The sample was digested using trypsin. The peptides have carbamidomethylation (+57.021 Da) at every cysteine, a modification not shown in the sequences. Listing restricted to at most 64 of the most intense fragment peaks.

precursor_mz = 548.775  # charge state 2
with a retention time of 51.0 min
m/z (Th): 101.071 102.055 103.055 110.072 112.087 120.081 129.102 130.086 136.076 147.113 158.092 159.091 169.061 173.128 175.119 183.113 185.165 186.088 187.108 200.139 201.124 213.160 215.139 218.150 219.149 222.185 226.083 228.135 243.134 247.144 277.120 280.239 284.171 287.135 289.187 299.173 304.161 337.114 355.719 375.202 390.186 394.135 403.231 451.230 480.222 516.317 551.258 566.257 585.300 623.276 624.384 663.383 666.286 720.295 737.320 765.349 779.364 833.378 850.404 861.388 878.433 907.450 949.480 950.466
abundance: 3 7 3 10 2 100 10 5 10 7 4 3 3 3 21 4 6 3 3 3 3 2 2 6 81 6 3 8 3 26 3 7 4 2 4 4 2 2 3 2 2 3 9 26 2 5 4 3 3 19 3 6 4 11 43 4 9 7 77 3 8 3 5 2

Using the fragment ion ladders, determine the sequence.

The uncharged mass of the precursor at m/z 548.775 (2+) is 1095.535 Da.

We read the y series from the C-terminus, starting from water plus a proton (19.018):
y1 175.119: +156.101 = R
y2 304.161: +129.042 = E
y3 451.230: +147.069 = F
y4 566.257: +115.027 = D
y5 623.276: +57.019 = G
y6 737.320: +114.044 = N
y7 850.404: +113.084 = L/I
y8 949.480: +99.076 = V
Between the last y ion and the whole peptide (MH+): 147.06 = F

The peptide comes out as FVLNGDFER, calculated mass 1095.535 Da. The mass differences alone cannot distinguish L from I.

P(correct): 0.99
Matched peaks:
102.055 imm E
112.087 imm R-NH3
120.081 imm F
158.092 y1-NH3
175.119 y1
185.165 int. VL-CO
200.139 int. LN-CO
213.160 int. VL
219.149 a2
228.135 int. LN
247.144 b2
277.120 int. FE
287.135 y2-NH3
304.161 y2
451.230 y3
566.257 y4
623.276 y5
720.295 y6-NH3
737.320 y6
833.378 y7-NH3
850.404 y7
949.480 y8